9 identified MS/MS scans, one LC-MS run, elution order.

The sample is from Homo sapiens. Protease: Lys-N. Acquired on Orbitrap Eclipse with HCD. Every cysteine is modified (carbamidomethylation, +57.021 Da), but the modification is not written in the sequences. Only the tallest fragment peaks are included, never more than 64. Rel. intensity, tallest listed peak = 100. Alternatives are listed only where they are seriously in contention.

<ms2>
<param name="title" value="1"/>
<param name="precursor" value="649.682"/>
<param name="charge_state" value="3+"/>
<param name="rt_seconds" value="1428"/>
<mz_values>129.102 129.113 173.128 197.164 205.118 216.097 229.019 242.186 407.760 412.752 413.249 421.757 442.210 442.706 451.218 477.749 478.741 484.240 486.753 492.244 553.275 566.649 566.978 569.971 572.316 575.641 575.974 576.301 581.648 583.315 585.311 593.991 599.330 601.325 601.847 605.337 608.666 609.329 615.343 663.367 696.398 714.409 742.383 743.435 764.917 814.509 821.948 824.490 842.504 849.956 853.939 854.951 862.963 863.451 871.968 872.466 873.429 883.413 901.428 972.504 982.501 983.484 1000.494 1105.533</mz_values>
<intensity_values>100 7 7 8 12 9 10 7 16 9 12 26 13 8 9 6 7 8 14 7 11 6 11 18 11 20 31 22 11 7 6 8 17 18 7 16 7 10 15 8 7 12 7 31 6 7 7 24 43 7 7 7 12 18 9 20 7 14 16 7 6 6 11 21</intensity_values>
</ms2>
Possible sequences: {"KISQGTKVPEEKTTNTVS": "strong, 90%"}
Annotated peaks: 842.504: b(8); 743.435: b(7); 421.757: b(8) 2+; 824.490: b(8)-H2O; 1105.533: y(10); 863.451: b(16)-NH3 2+; 599.330: b(11) 2+; 615.343: b(6); 205.118: y(2); 413.249: b(8)-NH3 2+; 862.963: b(16)-H2O 2+; 553.275: y(10) 2+; 871.968: b(16) 2+; 412.752: b(8)-H2O 2+; 484.240: int. PEEK; 663.367: b(12) 2+; 814.509: a(8); 242.186: b(2)

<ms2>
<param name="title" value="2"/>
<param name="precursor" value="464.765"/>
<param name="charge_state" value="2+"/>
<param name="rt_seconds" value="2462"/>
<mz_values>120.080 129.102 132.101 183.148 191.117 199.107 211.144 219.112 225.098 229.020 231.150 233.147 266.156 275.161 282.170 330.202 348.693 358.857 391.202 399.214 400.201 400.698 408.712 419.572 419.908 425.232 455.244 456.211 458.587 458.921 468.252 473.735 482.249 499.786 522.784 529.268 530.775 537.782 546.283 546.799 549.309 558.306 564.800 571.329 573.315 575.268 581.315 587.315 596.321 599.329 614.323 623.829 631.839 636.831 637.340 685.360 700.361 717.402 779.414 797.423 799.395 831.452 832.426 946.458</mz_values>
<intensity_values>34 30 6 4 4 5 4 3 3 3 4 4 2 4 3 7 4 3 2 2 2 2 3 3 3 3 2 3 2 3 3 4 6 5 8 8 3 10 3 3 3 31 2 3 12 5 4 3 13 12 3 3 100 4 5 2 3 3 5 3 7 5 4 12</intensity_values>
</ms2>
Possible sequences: {"KVHSFPTL": "strong, 85%"}
Annotated peaks: 120.080: imm(F); 599.329: b(5); 330.202: y(3); 132.101: y(1); 779.414: b(7)-H2O; 233.147: y(2); 348.693: b(6) 2+; 581.315: b(5)-H2O; 211.144: b(2)-NH3; 571.329: a(5); 797.423: b(7); 546.283: y(5)-H2O; 399.214: b(7) 2+

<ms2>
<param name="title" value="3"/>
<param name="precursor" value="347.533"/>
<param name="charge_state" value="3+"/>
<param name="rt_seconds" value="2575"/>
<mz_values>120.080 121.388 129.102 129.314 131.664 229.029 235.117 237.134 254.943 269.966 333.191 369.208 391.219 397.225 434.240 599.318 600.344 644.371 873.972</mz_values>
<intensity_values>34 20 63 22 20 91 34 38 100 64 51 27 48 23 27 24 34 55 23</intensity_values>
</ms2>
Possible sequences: {"KGFTPLHVAA": "strong, 90%"}
Annotated peaks: 644.371: b(6); 333.191: b(3); 391.219: b(7) 2+; 120.080: imm(F); 434.240: b(4); 397.225: y(4)

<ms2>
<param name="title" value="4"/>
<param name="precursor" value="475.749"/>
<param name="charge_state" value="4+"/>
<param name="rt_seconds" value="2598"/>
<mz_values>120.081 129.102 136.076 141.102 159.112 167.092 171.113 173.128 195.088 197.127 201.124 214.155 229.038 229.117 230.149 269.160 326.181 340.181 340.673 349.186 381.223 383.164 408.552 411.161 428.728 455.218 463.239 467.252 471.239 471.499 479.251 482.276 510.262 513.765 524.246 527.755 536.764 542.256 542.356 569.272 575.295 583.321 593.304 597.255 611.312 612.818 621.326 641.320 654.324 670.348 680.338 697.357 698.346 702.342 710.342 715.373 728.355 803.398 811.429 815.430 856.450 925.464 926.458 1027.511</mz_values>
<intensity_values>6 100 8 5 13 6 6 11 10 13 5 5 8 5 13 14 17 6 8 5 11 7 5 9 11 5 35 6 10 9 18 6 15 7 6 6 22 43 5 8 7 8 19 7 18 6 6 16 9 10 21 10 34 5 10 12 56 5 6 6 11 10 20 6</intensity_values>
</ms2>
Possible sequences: {"KAVKNSAESEGM(ox)RRAHI": "strong, 90%"}
Annotated peaks: 536.764: y(9) 2+; 269.160: y(2); 428.728: y(7) 2+; 856.450: y(7); 471.239: parent-H2O 4+; 471.499: parent-NH3 4+; 513.765: b(10)-H2O 2+; 1027.511: b(10)-NH3; 811.429: b(8)-NH3; 527.755: y(9)-H2O 2+; 141.102: b(3)-H2O 2+; 214.155: b(4) 2+
Probable co-eluting peptide: QIRETSLDTKSVSEGHL (4+), giving 326.181: y(3); 542.256: y(5); 641.320: y(6); 715.373: b(6); 728.355: y(7)

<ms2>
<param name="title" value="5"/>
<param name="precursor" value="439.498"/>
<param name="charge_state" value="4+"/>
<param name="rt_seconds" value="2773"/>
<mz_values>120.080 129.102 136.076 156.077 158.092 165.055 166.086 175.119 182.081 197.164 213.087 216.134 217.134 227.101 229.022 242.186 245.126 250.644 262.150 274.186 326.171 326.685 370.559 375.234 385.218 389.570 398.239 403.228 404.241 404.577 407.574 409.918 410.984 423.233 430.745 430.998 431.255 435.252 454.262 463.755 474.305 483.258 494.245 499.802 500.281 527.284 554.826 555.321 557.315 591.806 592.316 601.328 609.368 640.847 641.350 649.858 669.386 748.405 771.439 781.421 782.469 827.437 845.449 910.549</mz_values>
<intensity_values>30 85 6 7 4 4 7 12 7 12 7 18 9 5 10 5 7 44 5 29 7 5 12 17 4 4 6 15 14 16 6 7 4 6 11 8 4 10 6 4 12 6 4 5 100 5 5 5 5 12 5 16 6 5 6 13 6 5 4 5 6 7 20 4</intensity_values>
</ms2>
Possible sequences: {"KRIPIEDGSGEVVLSR": "strong, 90%"}
Annotated peaks: 375.234: y(3); 474.305: y(4); 591.806: b(11) 2+; 175.119: y(1); 245.126: y(2)-NH3; 641.350: b(12) 2+; 527.284: b(10) 2+; 262.150: y(2); 158.092: y(1)-NH3
Probable co-eluting peptide: KISKPDLKPFTPEVR (4+), giving 242.186: b(2); 274.186: y(2); 403.228: y(3); 500.281: y(4); 601.328: y(5); 669.386: b(6); 782.469: b(7); 845.449: y(7)

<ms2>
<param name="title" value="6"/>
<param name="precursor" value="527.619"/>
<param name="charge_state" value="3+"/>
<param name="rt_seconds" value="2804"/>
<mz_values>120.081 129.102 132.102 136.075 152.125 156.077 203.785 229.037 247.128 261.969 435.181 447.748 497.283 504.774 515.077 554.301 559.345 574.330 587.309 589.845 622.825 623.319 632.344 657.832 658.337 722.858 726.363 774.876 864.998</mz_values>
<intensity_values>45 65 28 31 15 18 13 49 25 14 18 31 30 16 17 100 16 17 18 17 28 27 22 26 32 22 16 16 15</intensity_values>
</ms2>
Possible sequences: {"KGAGRNPGGVVNVGADI": "strong, 90%"}
Annotated peaks: 554.301: b(12) 2+; 120.081: b(3)-H2O 2+; 447.748: b(10) 2+; 497.283: b(11) 2+; 132.102: y(1); 247.128: y(2); 632.344: b(14) 2+

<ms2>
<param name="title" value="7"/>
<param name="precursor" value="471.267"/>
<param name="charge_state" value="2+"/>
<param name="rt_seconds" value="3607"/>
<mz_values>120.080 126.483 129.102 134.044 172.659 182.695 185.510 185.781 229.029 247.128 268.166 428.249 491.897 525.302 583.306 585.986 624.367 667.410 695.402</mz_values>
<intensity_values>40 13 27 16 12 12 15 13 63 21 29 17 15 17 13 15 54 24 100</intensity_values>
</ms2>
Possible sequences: {"KEGLPVALD": "very strong, 99%"}
Annotated peaks: 695.402: b(7); 624.367: b(6); 268.166: int. GLP; 667.410: a(7); 247.128: y(2); 525.302: b(5); 428.249: b(4); 134.044: y(1)

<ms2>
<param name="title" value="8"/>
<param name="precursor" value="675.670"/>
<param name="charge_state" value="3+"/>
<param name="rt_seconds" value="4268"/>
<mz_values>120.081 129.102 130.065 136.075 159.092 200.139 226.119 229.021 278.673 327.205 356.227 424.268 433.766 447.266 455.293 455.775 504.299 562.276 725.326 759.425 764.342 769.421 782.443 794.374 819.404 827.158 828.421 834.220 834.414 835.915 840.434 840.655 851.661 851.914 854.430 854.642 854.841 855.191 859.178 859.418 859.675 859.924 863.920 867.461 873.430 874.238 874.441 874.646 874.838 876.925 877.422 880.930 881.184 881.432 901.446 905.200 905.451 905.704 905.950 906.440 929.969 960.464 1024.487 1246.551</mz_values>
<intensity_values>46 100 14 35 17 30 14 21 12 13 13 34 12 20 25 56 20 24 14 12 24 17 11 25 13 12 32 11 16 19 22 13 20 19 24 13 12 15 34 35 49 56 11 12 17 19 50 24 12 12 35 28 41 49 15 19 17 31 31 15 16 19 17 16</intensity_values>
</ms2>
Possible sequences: {"KGDGM(ox)RGLAVFISDIRNC": "strong, 90%"}
Annotated peaks: 120.081: imm(F); 877.422: y(7); 859.418: y(7)-H2O; 764.342: y(6); 854.430: y(15)-NH3 2+; 562.276: y(4); 1024.487: y(8); 834.414: y(14) 2+

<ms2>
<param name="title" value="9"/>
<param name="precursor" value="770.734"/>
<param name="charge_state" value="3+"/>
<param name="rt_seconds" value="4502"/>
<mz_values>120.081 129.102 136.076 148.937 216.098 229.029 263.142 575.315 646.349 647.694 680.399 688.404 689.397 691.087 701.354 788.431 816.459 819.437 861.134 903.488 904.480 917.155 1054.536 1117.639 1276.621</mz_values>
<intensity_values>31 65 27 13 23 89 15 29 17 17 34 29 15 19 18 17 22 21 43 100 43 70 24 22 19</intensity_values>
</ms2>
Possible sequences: {"KLQSQYASSEATISQLRSELA": "strong, 90%"}
Annotated peaks: 903.488: y(8); 575.315: y(5); 688.404: y(6); 136.076: imm(Y); 1054.536: b(19) 2+; 816.459: y(7); 819.437: b(7); 1276.621: b(12)-H2O